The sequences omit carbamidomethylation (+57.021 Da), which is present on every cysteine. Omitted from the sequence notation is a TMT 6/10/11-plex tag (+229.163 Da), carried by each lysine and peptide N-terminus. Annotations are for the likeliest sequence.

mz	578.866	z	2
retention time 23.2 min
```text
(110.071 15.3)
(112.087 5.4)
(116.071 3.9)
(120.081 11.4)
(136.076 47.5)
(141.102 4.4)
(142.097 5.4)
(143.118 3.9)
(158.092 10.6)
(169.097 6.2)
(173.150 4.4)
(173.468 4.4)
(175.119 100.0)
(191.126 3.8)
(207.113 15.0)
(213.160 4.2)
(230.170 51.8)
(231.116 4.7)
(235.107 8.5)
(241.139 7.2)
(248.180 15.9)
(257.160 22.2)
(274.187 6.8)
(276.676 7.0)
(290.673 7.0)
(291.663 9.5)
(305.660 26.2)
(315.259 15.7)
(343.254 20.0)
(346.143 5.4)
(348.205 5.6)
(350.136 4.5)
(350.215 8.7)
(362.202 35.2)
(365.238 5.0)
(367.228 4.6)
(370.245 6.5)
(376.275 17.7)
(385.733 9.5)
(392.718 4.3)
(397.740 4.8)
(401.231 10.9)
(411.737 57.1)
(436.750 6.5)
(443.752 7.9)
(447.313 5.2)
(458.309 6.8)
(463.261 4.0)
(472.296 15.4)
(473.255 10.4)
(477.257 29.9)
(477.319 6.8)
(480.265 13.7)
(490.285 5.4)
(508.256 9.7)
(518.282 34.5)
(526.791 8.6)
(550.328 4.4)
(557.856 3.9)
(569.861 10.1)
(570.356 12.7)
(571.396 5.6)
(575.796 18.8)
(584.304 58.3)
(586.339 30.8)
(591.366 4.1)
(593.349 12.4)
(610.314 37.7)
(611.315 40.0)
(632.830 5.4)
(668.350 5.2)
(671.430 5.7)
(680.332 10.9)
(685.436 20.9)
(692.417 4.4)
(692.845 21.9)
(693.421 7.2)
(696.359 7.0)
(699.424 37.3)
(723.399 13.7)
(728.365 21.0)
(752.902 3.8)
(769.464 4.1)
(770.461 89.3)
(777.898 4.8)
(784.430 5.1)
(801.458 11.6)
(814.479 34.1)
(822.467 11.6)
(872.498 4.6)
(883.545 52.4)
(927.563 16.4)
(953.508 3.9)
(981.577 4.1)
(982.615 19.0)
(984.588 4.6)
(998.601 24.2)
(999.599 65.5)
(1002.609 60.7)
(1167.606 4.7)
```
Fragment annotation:
175.12 y1
274.19 y2
458.31 y4
571.40 y5
685.44 y6
814.48 y7
343.25 b1
472.30 b2
586.34 b3
699.42 b4
770.46 b5
883.55 b6
982.62 b7
158.09 y1-17
257.16 y2-17
370.25 y3-17
315.26 a1
671.43 a4
569.86 parent-18^2+
570.36 parent-17^2+
112.09 imm(R-17)
230.17 whole tag
Potential peptides:
* IENLAIVR [99%]
Mods: only the fixed ones; Chemical formula: C49[13C]4H94N13[15N]O14; Matched intensity: 36%; Protein: Probable Xaa-Pro aminopeptidase P (CTHT_0022480, G0S4E0); Residues: 633-640; Taxon: Chaetomium thermophilum; Precursor neutral mass: 1155.717 Da

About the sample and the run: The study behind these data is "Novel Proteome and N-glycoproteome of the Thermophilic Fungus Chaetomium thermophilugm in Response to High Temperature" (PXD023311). Organism: Thermochaetoides thermophila. Recorded for this sample: strain: CGMCC 3.17990; material: mycelium; medium: CCM medium; time: 3 days growth; temperature: 30, 50 and 55 °C mixed in one TMT set; fraction: 16. Protease: trypsin. Mass spectrometer Q Exactive Plus, fragmentation HCD.